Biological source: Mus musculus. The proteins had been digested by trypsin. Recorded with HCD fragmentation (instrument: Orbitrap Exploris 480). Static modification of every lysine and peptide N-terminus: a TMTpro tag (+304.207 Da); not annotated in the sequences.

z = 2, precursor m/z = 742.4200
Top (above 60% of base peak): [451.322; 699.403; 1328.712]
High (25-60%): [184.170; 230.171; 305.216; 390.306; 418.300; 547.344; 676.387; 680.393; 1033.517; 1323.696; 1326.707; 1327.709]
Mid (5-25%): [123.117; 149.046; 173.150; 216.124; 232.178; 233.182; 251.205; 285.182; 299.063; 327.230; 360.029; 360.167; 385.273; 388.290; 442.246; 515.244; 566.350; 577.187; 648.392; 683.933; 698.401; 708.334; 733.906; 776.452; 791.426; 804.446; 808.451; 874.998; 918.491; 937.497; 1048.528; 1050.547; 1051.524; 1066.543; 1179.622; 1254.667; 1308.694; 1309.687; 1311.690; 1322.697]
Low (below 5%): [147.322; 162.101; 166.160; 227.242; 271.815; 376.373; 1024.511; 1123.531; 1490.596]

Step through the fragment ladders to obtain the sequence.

Neutral precursor mass: 1482.825 Da, from m/z 742.4200 at charge 2+.

y series, reading in from the C-terminus, initial value water plus a proton (19.018):
y1 451.322: +432.304 = K(+304.21)
y2 566.350: +115.028 = D
y3 680.393: +114.043 = N
y4 808.451: +128.058 = Q
y5 937.497: +129.046 = E
y6 1066.543: +129.046 = E
Delta mass, final y ion to intact peptide (MH+): 417.29 = L/I with the terminal +304.21

The b series is read from the N-terminus and starts from a proton (1.007):
b1 418.300: +417.293 = L/I with the terminal +304.21
b2 547.344: +129.044 = E
b3 676.387: +129.043 = E
b4 804.446: +128.059 = Q
b5 918.491: +114.045 = N
b6 1033.517: +115.026 = D
MH+ - H2O - last b ion: 432.31 = K(+304.21)

The assignment is IEEQNDK, and calculation gives its mass as 1482.818 Da. Note that the steps do not separate L from I.

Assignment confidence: 99%
Ions assigned: 305.216 = whole tag, 390.306 = a1, 418.300 = b1, 451.322 = y1, 547.344 = b2, 566.350 = y2, 648.392 = a3, 676.387 = b3, 680.393 = y3, 733.906 = precursor-NH3++, 776.452 = a4, 791.426 = y4-NH3, 804.446 = b4, 808.451 = y4, 918.491 = b5, 937.497 = y5, 1033.517 = b6, 1048.528 = y6-H2O, 1066.543 = y6